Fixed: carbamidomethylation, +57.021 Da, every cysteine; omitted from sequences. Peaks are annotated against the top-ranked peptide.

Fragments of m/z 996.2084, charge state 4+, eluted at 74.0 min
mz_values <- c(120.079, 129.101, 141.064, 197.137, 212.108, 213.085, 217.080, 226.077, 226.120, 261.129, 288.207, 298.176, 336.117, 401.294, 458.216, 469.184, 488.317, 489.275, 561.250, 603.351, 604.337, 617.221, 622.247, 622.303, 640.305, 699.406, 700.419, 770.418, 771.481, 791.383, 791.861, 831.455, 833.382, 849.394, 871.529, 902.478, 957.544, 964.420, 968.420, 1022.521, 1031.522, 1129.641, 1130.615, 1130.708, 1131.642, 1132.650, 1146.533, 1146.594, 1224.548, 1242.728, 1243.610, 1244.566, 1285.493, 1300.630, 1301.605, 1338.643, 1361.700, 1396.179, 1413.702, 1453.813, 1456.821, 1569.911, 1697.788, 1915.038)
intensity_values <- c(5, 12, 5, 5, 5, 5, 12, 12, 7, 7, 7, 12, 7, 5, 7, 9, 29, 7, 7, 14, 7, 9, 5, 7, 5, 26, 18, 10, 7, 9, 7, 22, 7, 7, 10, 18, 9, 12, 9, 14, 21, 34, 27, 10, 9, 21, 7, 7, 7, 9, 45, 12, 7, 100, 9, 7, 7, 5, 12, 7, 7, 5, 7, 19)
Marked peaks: 288.21 (y2 +IR), 401.29 (y3 +L), 488.32 (y4 +S), 603.35 (y5 +D), 831.46 (y7 +EV), 902.48 (y8 +A), 1031.52 (y9 +E), 1243.61 (y11 +PD), 622.30 (y11++), 1300.63 (y12 +G), 1413.70 (y13 +L), 849.39 (b7), 964.42 (b8 +D), 791.38 (b13++), 120.08 (imm(F))
Proposed peptide: KVDVDEYDENKFVDEEEGGENQLGPDEAEVDSLIR - 0.90
Monoisotopic mass: 3980.7923 Da
Error: +3.1 ppm
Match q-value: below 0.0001
Measured neutral mass: 3980.804 Da
Order taken from the database: K1-Y7, E9-V13, D14-Q22, P25-D26, E29-V30, I34-R35

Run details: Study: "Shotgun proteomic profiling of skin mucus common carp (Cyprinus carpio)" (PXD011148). Sample origin: Cyprinus carpio. Mucus solubilized in urea/thiourea/CHAPS lysis buffer, sonicated; 1D SDS-PAGE, silver staining, in-gel trypsin digestion; nano-LC on a 25 cm PepMap C18 column, TripleTOF 5600+ with IDA library runs and SWATH quantification. The digestion used trypsin. Mass spectrometer: TripleTOF 5600.